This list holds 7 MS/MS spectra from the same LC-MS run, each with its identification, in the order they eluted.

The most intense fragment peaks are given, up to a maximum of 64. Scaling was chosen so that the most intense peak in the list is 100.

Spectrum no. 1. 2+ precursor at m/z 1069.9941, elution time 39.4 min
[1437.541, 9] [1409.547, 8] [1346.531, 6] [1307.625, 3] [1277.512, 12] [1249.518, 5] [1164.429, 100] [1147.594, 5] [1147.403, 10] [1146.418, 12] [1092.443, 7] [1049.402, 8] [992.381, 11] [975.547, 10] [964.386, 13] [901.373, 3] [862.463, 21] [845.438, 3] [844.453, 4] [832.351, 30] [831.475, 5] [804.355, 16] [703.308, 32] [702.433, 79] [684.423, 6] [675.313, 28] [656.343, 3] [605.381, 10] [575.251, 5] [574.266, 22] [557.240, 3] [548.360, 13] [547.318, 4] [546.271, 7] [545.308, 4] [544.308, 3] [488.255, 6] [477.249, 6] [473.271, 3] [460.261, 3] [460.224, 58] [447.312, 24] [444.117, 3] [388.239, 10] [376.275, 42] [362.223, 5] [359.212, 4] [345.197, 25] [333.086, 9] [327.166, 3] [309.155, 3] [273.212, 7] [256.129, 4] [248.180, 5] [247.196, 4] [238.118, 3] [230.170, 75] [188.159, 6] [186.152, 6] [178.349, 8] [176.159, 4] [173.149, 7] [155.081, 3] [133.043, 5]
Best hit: (tmt)-DDNEEC(cam)GDIC(cam)PGTAK(tmt) 90%
Annotated peaks: 376.275 y1 | 447.312 y2 | 548.360 y3 | 605.381 y4 | 702.433 y5 | 862.463 y6 | 975.547 y7 | 1147.594 y9 | 1307.625 y10 | 345.197 b1 | 460.224 b2 | 574.266 b3 | 703.308 b4 | 832.351 b5 | 992.381 b6 | 1049.402 b7 | 1164.429 b8 | 1277.512 b9 | 1437.541 b10 | 684.423 y5-H2O | 844.453 y6-H2O | 845.438 y6-NH3 | 557.240 b3-NH3 | 1146.418 b8-H2O | 1147.403 b8-NH3 | 546.271 a3 | 675.313 a4 | 804.355 a5 | 964.386 a6 | 1249.518 a9 | 1409.547 a10 | 155.081 int(PG) | 238.118 int(PGT-H2O) | 256.129 int(PGT) | 327.166 int(PGTA) | 333.086 int(C(cam)GD) | 133.043 Imm-C(cam) | 230.170 intact tag

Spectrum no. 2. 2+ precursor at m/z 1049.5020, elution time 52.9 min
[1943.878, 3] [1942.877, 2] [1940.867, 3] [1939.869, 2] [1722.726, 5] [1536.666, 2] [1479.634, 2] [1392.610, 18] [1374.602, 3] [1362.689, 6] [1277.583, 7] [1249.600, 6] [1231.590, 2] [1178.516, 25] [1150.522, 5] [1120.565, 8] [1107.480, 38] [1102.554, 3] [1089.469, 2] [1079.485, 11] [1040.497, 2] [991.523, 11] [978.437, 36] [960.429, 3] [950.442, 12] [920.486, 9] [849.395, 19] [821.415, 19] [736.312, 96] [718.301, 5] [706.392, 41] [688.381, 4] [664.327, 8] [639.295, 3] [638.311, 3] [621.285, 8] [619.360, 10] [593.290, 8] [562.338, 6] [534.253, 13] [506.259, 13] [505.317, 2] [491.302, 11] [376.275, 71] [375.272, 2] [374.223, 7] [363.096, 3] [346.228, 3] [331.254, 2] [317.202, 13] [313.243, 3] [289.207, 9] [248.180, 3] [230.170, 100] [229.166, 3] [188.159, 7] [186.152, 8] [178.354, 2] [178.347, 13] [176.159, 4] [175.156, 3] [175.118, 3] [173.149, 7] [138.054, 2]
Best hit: (tmt)-SGC(cam)SDLEEAVDSGADK(tmt) 99%
Annotated peaks: 376.275 y1 | 491.302 y2 | 562.338 y3 | 619.360 y4 | 706.392 y5 | 821.415 y6 | 920.486 y7 | 991.523 y8 | 1120.565 y9 | 1249.600 y10 | 1362.689 y11 | 317.202 b1 | 374.223 b2 | 534.253 b3 | 621.285 b4 | 736.312 b5 | 849.395 b6 | 978.437 b7 | 1107.480 b8 | 1178.516 b9 | 1277.583 b10 | 1392.610 b11 | 1479.634 b12 | 1536.666 b13 | 1722.726 b15 | 688.381 y5-H2O | 1102.554 y9-H2O | 1231.590 y10-H2O | 718.301 b5-H2O | 960.429 b7-H2O | 1089.469 b8-H2O | 1374.602 b11-H2O | 289.207 a1 | 346.228 a2 | 506.259 a3 | 593.290 a4 | 950.442 a7 | 1079.485 a8 | 1150.522 a9 | 1040.497 p-H2O++ | 363.096 int(C(cam)SD) | 230.170 intact tag

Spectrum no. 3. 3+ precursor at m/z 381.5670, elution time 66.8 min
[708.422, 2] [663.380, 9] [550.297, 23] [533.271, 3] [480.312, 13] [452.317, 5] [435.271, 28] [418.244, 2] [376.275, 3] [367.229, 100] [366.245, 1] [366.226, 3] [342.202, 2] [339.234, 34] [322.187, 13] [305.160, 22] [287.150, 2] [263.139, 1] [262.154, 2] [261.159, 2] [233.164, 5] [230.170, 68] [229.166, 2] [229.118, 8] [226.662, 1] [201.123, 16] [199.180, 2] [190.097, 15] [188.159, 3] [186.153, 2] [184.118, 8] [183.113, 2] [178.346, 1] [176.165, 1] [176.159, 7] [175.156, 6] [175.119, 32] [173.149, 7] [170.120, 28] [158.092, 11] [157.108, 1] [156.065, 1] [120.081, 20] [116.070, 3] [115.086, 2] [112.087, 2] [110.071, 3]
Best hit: (tmt)-HILDIFR 99%
Annotated peaks: 175.119 y1 | 322.187 y2 | 435.271 y3 | 550.297 y4 | 663.380 y5 | 367.229 b1 | 184.118 b1++ | 480.312 b2 | 708.422 b4 | 157.108 y1-H2O | 158.092 y1-NH3 | 305.160 y2-NH3 | 418.244 y3-NH3 | 533.271 y4-NH3 | 339.234 a1 | 452.317 a2 | 201.123 int(LD-CO) | 229.118 int(LD) | 233.164 int(IF-CO) | 261.159 int(IF) | 342.202 int(ILD) | 110.071 Imm-H | 112.087 Imm-R-NH3 | 120.081 Imm-F | 230.170 intact tag

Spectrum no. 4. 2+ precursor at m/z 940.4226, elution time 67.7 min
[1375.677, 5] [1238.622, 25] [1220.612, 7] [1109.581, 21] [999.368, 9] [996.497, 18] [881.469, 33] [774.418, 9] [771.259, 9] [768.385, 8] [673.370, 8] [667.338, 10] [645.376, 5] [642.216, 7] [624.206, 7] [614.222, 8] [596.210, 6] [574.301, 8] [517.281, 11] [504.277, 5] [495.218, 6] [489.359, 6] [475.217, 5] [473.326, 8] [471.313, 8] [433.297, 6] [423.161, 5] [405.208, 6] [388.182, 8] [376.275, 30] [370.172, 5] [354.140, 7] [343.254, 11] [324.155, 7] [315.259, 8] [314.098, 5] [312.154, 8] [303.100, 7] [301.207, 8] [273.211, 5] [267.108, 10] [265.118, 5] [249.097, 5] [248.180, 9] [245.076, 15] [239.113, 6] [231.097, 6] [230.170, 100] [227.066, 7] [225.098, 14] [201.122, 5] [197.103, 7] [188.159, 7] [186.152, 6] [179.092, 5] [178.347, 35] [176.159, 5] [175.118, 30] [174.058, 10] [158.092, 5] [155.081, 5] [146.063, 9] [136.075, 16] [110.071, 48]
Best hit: (ac)-MEDSHELDLTYVTER 99%
Annotated peaks: 175.118 y1 | 405.208 y3 | 504.277 y4 | 667.338 y5 | 768.385 y6 | 881.469 y7 | 996.497 y8 | 1109.581 y9 | 1238.622 y10 | 1375.677 y11 | 174.058 b1 | 303.100 b2 | 642.216 b5 | 771.259 b6 | 999.368 b8 | 158.092 y1-NH3 | 388.182 y3-NH3 | 1220.612 y10-H2O | 624.206 b5-H2O | 146.063 a1 | 614.222 a5 | 197.103 int(SH-CO) | 201.122 int(VT) | 225.098 int(SH) | 227.066 int(ED-H2O) | 231.097 int(TE) | 239.113 int(HE-CO) | 245.076 int(ED) | 249.097 int(HE-H2O) | 265.118 int(TY) | 267.108 int(HE) | 354.140 int(SHE) | 495.218 int(HELD) | 110.071 Imm-H | 136.075 Imm-Y

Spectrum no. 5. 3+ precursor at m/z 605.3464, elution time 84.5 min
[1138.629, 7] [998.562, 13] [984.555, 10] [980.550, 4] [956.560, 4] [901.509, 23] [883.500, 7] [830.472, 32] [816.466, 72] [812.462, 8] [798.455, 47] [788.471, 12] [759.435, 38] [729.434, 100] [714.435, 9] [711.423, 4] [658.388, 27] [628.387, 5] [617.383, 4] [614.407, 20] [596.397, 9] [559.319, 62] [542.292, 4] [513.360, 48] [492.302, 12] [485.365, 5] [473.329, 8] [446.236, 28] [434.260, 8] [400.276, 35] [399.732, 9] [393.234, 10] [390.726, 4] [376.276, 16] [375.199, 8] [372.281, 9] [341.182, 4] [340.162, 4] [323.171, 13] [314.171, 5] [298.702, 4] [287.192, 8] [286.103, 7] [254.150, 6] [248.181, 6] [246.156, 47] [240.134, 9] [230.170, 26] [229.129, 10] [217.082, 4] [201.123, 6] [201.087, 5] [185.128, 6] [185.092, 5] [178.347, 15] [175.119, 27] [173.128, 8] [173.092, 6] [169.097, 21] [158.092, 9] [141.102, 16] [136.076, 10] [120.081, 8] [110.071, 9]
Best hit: (tmt)-GLLTDSPAATVLAEAR 99%
Annotated peaks: 175.119 y1 | 246.156 y2 | 375.199 y3 | 446.236 y4 | 559.319 y5 | 658.388 y6 | 759.435 y7 | 830.472 y8 | 901.509 y9 | 998.562 y10 | 287.192 b1 | 400.276 b2 | 513.360 b3 | 614.407 b4 | 729.434 b5 | 816.466 b6 | 984.555 b8 | 158.092 y1-NH3 | 229.129 y2-NH3 | 542.292 y5-NH3 | 812.462 y8-H2O | 883.500 y9-H2O | 980.550 y10-H2O | 596.397 b4-H2O | 711.423 b5-H2O | 798.455 b6-H2O | 1138.629 b10-H2O | 372.281 a2 | 485.365 a3 | 788.471 a6 | 956.560 a8 | 141.102 int(PA-CO) | 169.097 int(PA) | 173.092 int(AT) | 173.128 int(TV-CO) | 185.092 int(SP) | 185.128 int(LA) | 201.087 int(AE) | 201.123 int(TV) | 217.082 int(TD) | 240.134 int(PAA) | 314.171 int(LAE) | 341.182 int(PAAT) | 230.170 intact tag

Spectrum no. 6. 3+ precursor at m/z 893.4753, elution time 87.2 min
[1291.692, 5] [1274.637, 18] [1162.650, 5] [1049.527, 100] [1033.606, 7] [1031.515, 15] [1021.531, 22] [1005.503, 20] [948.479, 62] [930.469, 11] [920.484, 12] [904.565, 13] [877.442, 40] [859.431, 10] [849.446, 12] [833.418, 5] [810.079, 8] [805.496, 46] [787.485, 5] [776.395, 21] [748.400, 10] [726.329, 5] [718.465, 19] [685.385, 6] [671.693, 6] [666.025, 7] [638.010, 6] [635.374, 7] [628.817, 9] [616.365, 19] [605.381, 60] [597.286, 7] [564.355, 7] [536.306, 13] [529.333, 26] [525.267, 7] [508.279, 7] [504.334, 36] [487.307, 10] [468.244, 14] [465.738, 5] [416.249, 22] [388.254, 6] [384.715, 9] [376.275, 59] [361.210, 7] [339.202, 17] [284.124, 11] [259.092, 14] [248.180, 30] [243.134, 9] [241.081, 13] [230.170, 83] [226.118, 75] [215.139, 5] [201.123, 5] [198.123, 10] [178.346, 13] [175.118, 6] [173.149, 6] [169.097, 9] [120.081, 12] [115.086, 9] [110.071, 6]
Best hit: (tmt)-WLSC(cam)TATPQIEEEVSLTQK(tmt) 99%
Annotated peaks: 376.275 y1 | 504.334 y2 | 605.381 y3 | 718.465 y4 | 805.496 y5 | 904.565 y6 | 1033.606 y7 | 1162.650 y8 | 1291.692 y9 | 416.249 b1 | 529.333 b2 | 616.365 b3 | 776.395 b4 | 877.442 b5 | 948.479 b6 | 1049.527 b7 | 1274.637 b9 | 487.307 y2-NH3 | 787.485 y5-H2O | 859.431 b5-H2O | 930.469 b6-H2O | 1031.515 b7-H2O | 388.254 a1 | 748.400 a4 | 849.446 a5 | 920.484 a6 | 1021.531 a7 | 198.123 int(PQ-CO) | 201.123 int(LS) | 215.139 int(LT) | 226.118 int(PQ) | 241.081 int(EE-H2O) | 243.134 int(IE) | 259.092 int(EE) | 339.202 int(PQI) | 468.244 int(PQIE) | 597.286 int(PQIEE) | 726.329 int(PQIEEE) | 230.170 intact tag

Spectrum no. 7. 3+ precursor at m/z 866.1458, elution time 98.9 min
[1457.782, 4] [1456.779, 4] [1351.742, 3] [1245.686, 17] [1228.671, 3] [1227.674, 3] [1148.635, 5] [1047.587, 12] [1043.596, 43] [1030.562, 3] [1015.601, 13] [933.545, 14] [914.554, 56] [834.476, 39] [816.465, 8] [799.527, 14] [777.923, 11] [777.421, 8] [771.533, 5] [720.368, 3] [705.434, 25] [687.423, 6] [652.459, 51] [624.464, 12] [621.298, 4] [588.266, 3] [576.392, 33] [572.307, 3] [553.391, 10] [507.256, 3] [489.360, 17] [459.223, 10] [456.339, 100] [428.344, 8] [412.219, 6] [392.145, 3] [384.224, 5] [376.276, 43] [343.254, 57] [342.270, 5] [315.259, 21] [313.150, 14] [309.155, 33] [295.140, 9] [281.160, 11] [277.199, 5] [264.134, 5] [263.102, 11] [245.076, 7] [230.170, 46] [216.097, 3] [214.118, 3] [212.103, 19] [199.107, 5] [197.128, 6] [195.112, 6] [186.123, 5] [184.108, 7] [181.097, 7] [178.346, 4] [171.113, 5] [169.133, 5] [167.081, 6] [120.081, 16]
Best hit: (tmt)-ILPVFDEPPNPTNVEESLK(tmt) 99%
Annotated peaks: 376.276 y1 | 489.360 y2 | 576.392 y3 | 705.434 y4 | 834.476 y5 | 933.545 y6 | 1047.587 y7 | 1148.635 y8 | 1245.686 y9 | 1456.779 y11 | 777.421 y12++ | 343.254 b1 | 456.339 b2 | 553.391 b3 | 652.459 b4 | 799.527 b5 | 914.554 b6 | 1043.596 b7 | 1351.742 b10 | 687.423 y4-H2O | 816.465 y5-H2O | 1030.562 y7-NH3 | 1227.674 y9-H2O | 1228.671 y9-NH3 | 315.259 a1 | 428.344 a2 | 624.464 a4 | 771.533 a5 | 1015.601 a7 | 169.133 int(PV-CO) | 171.113 int(PT-CO) | 181.097 int(PT-H2O) | 184.108 int(PN-CO) | 186.123 int(NV-CO) | 195.112 int(PP) | 197.128 int(PV) | 199.107 int(PT) | 212.103 int(PN) | 214.118 int(NV) | 216.097 int(TN) | 245.076 int(DE) | 263.102 int(FD) | 295.140 int(NPT-H2O) | 309.155 int(PPN) | 313.150 int(NPT) | 392.145 int(FDE) | 412.219 int(PTNV) | 459.223 int(PVFD) | 507.256 int(PPNPT) | 588.266 int(PVFDE) | 621.298 int(PPNPTN) | 120.081 Imm-F | 230.170 intact tag | 777.923 y12++ iso1 | 1457.782 y11 iso1

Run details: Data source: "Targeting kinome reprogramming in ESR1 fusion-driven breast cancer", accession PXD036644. Organisms in this study: Homo sapiens and Mus musculus. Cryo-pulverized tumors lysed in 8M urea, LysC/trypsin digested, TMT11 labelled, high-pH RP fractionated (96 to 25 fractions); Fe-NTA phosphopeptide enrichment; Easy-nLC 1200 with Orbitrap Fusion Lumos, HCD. Experimental condition: material: patient-derived xenograft tumor; clinical group: ER-positive breast cancer; fraction: 04. Digestion enzyme: trypsin. The method of fragmentation was HCD.